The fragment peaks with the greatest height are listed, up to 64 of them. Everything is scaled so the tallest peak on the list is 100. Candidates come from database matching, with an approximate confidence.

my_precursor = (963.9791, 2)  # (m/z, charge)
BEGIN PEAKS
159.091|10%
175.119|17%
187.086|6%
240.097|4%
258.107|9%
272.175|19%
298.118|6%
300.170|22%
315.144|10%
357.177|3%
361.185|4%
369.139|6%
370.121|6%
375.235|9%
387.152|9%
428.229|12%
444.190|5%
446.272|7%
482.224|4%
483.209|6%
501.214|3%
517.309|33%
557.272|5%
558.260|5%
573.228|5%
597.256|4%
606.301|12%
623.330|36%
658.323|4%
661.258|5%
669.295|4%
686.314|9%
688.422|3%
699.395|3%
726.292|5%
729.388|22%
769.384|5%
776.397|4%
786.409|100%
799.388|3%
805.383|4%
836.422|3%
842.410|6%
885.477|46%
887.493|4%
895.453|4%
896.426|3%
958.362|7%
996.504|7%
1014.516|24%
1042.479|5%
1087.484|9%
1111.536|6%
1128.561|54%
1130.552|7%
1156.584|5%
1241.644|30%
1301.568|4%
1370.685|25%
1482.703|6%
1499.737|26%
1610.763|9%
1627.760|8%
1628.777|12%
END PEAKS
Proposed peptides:
  LWQEELNEVGPDAASLR - secure
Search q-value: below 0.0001 | From protein: ATP-binding cassette sub-family C member 5 (ABCC5, O15440) | Organism: Homo sapiens | Neutral mass: 1925.944 Da | Residues whose order the peaks leave open: L1-W2, P11-D12, S15-L16
What each peak is: W immonium at 159.091, y1 at 175.119, internal QE-H2O at 240.097, internal QE at 258.107, a2 at 272.175, b2 at 300.170, internal WQ at 315.144, internal ELN at 357.177, internal QEE-H2O at 369.139, y3 at 375.235, internal QEE at 387.152, b3 at 428.229, internal WQE at 444.190, y4 at 446.272, y5 at 517.309, b4 at 557.272, internal WQEE at 573.228, a5 at 658.323, b5 at 686.314, y7 at 729.388, y8-NH3 at 769.384, y8 at 786.409, b6 at 799.388, y9 at 885.477, y10-H2O at 996.504, y10 at 1014.516, b8 at 1042.479, y11-NH3 at 1111.536, y11 at 1128.561, y12 at 1241.644, y13 at 1370.685, y14-NH3 at 1482.703, y14 at 1499.737, y15-NH3 at 1610.763

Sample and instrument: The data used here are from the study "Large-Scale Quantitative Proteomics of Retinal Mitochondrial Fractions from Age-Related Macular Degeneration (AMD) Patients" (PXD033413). In terms of species, the sample is from Homo sapiens. Label-free quantitative proteomics of organelle (mitochondria)-enriched fractions of retinal pigment epithelium from human donor eyes, comparing donors without AMD (Minnesota Grading System stage 1) with donors with early AMD (stage 2). The aim is to find dysregulation of the RPE mitochondrial proteome during the transition from healthy aging to early AMD. Peptides were generated by digestion with trypsin. MS used: Orbitrap Fusion Lumos.